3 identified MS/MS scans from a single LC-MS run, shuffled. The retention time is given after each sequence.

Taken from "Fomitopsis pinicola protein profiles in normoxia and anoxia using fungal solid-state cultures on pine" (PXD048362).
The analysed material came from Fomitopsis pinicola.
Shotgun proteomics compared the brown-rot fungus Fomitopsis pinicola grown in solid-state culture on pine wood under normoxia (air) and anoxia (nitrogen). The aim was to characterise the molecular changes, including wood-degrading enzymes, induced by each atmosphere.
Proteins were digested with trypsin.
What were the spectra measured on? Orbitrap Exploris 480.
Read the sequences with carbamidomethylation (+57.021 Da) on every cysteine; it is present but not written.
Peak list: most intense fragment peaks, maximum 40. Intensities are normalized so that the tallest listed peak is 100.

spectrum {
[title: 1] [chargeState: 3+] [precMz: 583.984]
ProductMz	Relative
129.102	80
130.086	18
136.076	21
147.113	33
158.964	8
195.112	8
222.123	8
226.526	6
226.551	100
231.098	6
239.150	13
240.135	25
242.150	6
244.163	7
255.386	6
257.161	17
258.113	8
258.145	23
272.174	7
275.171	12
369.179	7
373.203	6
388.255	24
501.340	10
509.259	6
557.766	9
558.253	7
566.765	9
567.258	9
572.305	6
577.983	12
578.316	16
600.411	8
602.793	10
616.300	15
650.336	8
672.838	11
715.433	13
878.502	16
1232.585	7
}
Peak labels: y1-H2O at 129.102, y1-NH3 at 130.086, immonium Y at 136.076, y1 at 147.113, int. TE at 231.098, b2-H2O at 239.150, b2-NH3 at 240.135, int. LQ at 242.150, b2 at 257.161, y2-NH3 at 258.145, y2 at 275.171, b3-NH3 at 369.179, y3 at 388.255, y4 at 501.340, b8-H2O++ at 509.259, b9-H2O++ at 566.765, b9-NH3++ at 567.258, parent-H2O+++ at 577.983, parent-H2O+++ isotope at 578.316, y5 at 600.411, b10-H2O++ at 616.300, b11-H2O++ at 672.838, y6 at 715.433, y7 at 878.502, b10-NH3 at 1232.585
Interpretation: QKEQKTEYDVILQK
Probability: 99%
Elution time: 25.4 minutes

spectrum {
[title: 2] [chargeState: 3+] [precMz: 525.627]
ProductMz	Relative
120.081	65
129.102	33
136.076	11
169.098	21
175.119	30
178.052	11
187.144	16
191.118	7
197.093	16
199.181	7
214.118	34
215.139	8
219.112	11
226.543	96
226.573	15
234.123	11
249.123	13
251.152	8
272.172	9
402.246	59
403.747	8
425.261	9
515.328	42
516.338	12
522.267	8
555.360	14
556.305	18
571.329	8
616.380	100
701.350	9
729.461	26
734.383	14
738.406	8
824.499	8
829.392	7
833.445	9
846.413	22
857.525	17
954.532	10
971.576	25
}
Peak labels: immonium F at 120.081, y1 at 175.119, int. IT-CO at 187.144, b2-NH3 at 197.093, b2 at 214.118, int. IT at 215.139, y4 at 402.246, y5 at 515.328, b9-NH3++ at 522.267, y6 at 616.380, y7 at 729.461, y13++ at 738.406, b7-NH3 at 829.392, b7 at 846.413, y8 at 857.525, y9-NH3 at 954.532, y9 at 971.576
Interpretation: VNFDKNQITLGGLR
Probability: 99%
Elution time: 54.0 minutes

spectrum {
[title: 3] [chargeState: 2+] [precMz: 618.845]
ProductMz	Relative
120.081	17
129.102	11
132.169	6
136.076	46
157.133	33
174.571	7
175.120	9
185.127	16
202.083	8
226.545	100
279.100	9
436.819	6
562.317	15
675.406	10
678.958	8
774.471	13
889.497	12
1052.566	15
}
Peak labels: y1-H2O at 129.102, immonium Y at 136.076, a2 at 157.133, b2 at 185.127, int. SN at 202.083, int. YD at 279.100, y5 at 562.317, y6 at 675.406, y7 at 774.471, y8 at 889.497, y9 at 1052.566
Interpretation: ALYDVLSNITK
Probability: 99%
Elution time: 80.5 minutes